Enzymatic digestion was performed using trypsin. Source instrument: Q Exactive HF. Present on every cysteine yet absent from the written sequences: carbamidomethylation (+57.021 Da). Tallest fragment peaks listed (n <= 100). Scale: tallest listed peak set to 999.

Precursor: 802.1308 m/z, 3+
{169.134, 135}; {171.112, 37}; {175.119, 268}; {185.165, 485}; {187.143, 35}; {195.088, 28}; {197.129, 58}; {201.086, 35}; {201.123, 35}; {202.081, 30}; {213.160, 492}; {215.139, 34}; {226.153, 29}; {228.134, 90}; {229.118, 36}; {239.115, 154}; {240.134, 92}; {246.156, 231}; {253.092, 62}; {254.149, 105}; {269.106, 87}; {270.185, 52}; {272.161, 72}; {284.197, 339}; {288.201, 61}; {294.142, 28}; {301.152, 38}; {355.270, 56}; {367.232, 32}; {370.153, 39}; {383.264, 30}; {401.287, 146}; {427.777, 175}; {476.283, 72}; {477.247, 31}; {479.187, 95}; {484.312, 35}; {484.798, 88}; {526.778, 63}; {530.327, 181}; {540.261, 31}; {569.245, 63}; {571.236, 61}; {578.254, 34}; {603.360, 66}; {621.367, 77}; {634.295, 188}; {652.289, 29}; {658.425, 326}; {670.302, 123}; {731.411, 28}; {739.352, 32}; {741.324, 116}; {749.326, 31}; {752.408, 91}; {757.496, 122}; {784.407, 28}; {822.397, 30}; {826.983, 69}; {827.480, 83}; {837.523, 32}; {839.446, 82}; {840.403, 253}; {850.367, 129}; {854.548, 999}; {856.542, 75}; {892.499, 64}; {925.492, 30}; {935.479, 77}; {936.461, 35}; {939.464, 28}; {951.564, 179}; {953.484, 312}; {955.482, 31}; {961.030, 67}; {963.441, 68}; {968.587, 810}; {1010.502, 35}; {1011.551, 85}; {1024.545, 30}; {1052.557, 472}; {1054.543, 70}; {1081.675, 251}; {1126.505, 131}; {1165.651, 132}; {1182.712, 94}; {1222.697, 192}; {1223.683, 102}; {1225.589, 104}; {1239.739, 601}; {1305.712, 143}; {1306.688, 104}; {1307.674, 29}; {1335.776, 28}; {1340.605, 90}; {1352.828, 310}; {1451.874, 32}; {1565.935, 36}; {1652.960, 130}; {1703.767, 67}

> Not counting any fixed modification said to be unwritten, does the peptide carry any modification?
No modification to report.

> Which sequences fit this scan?
  LVAVTHMSNVLGTINPVKEIIR (99%)

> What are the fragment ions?
y(7) = 854.548, y(8) = 968.587, y(11) = 1239.739, b(2) = 213.160, a(2) = 185.165, b(10) = 1052.557, b(3) = 284.197, y(5) = 658.425, b(9) = 953.484, y(12) = 1352.828, y(1) = 175.119, y(9) = 1081.675, y(11)-NH3 = 1222.697, y(4) = 530.327, y(8)-NH3 = 951.564, y(7)++ = 427.777, TH internal = 239.115, y(3) = 401.287, b(13)-H2O = 1305.712, PV-CO internal = 169.134, b(11) = 1165.651, y(15) = 1652.960, y(6) = 757.496, AVT-H2O internal = 254.149, b(13)-NH3 = 1306.688, y(10) = 1182.712, b(7) = 752.408, IN internal = 228.134, y(8)++ = 484.798, HM internal = 269.106, y(18)++ = 1011.551, y(15)++ M+1 = 827.480, b(8) = 839.446, b(6) = 621.367, b(9)-H2O = 935.479, AVT internal = 272.161, y(8)-NH3++ = 476.283, y(15)++ = 826.983, y(17)++ = 961.030, b(6)-H2O = 603.360, y(16)++ = 892.499, b(10)++ = 526.778, y(2) = 288.201, PV internal = 197.129, a(4) = 355.270, THM internal = 370.153, SNV internal = 301.152, VA internal = 171.112, y(14) = 1565.935, VT internal = 201.123, b(5) = 484.312, b(9)-NH3 = 936.461, TI-CO internal = 187.143, TI internal = 215.139, y(7)-NH3 = 837.523, y(13) = 1451.874, b(9)++ = 477.247, SN internal = 202.081, a(9) = 925.492, b(4) = 383.264, y(20)+++ = 731.411, y(12)-NH3 = 1335.776